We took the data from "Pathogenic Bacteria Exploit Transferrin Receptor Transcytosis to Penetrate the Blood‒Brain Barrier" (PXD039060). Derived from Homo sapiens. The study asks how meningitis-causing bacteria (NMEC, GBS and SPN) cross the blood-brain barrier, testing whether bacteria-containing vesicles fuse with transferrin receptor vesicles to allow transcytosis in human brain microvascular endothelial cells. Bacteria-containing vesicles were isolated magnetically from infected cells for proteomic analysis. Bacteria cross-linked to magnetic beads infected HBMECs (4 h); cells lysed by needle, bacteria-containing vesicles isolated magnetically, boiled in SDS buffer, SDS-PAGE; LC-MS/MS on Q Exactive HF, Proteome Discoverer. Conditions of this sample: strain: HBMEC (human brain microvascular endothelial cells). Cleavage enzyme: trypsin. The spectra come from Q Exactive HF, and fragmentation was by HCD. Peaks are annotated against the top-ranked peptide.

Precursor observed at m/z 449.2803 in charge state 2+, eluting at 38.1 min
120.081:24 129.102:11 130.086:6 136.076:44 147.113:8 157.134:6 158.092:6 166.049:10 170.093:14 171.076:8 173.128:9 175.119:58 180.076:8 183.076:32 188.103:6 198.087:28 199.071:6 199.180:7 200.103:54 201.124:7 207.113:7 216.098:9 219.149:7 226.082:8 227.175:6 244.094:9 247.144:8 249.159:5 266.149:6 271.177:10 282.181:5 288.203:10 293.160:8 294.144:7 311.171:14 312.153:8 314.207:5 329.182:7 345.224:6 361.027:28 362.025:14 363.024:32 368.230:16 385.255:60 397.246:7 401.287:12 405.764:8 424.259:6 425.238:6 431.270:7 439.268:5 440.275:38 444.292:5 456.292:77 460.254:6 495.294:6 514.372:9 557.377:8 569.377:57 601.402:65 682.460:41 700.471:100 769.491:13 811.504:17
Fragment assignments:
y1-17: 158.092
internal SL-28: 173.128
y1: 175.119
a2: 188.103
b2-18: 198.087
b2-17: 199.071
internal LL-28: 199.180
internal SL: 201.124
b2: 216.098
internal LL: 227.175
y2-17: 271.177
internal LAP: 282.181
y2: 288.203
b3-18: 311.171
b3-17: 312.153
internal SLL: 314.207
b3: 329.182
y3-17: 368.230
y3: 385.255
b4-18: 424.259
b4-17: 425.238
y4-17: 439.268
prec-18^2+: 440.275
y4: 456.292
b5-18: 495.294
y5: 569.377
y6: 682.460
y7: 769.491
Candidate: QSLLAPLR (0.99)
Modifications: none; Precursor error: +1.9 ppm; Intensity explained: 46%; Bonds covered: 7 of 7; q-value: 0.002; Organism: Homo sapiens; Precursor neutral mass: 896.546 Da; Cleavage: one end was not made by the enzyme